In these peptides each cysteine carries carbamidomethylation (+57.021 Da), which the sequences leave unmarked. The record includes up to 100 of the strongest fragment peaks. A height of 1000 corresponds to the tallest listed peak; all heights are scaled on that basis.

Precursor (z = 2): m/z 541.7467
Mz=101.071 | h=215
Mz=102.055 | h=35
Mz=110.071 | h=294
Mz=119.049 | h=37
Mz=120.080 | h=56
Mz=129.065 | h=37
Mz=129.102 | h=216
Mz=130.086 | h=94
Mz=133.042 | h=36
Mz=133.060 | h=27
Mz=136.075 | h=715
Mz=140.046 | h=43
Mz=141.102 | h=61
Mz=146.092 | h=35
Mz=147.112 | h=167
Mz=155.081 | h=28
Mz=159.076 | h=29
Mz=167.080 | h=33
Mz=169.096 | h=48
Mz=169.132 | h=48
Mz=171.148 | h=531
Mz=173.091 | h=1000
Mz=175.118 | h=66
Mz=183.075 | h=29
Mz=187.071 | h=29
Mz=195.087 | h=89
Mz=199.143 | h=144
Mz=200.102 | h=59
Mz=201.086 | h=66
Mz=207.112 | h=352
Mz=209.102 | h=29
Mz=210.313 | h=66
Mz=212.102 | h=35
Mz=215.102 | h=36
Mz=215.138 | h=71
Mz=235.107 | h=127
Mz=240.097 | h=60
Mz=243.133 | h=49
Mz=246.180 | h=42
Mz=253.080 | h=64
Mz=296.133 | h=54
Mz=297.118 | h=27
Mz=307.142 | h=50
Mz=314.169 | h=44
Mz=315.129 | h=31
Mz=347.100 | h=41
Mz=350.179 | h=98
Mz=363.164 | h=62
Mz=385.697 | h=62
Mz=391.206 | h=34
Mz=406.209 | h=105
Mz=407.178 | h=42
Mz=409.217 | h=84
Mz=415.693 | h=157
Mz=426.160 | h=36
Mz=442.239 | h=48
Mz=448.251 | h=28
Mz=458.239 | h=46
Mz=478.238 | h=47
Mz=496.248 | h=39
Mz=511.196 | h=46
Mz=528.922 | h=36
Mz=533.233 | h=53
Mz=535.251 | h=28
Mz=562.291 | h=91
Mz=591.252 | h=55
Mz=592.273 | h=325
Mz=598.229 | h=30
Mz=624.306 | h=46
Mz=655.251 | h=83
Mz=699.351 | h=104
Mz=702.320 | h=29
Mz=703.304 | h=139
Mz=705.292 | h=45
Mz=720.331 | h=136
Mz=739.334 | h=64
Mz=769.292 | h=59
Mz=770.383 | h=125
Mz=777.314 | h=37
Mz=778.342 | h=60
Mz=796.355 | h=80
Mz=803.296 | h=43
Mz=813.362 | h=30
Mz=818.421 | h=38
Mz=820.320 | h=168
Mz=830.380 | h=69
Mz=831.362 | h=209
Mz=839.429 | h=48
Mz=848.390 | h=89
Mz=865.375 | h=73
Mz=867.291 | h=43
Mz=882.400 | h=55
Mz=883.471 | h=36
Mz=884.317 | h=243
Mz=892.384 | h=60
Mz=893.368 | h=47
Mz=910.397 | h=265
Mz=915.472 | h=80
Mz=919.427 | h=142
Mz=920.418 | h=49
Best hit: YAQQGECVK
Chance of being right: 0.99
Modifications: only the fixed ones | Elemental formula: C45H71N13O16S | Error: -6.8 ppm | Explained intensity: 37% | Backbone bonds with an ion: 8 of 8 | Source protein: Metalloendopeptidase (LOC116301183, A0A6P8IH27) | Position in protein: 448-456
Peak identities: [(147.112, "y1 +K"), (246.180, "y2 +V"), (406.209, "y3 +C"), (535.251, "y4 +E"), (592.273, "y5 +G"), (720.331, "y6 +Q"), (848.390, "y7 +Q"), (919.427, "y8 +A"), (235.107, "b2 +YA"), (363.164, "b3 +Q"), (129.102, "y1-18"), (130.086, "y1-17"), (702.320, "y6-18"), (703.304, "y6-17"), (830.380, "y7-18"), (831.362, "y7-17"), (415.693, "y7-18^2"), (207.112, "a2"), (533.233, "precursor-17^2"), (297.118, "internal QGE-18"), (315.129, "internal QGE"), (347.100, "internal GEC"), (101.071, "immonium Q"), (102.055, "immonium E"), (133.042, "immonium C(cam)"), (136.075, "immonium Y")]

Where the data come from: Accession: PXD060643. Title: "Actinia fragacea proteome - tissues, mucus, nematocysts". The biological source of the sample is Actinia fragacea. Sample conditions: extract: SDT buffer protein extract, trypsin digest. The digest was prepared with trypsin. Instrument: Q Exactive HF; fragmentation: HCD.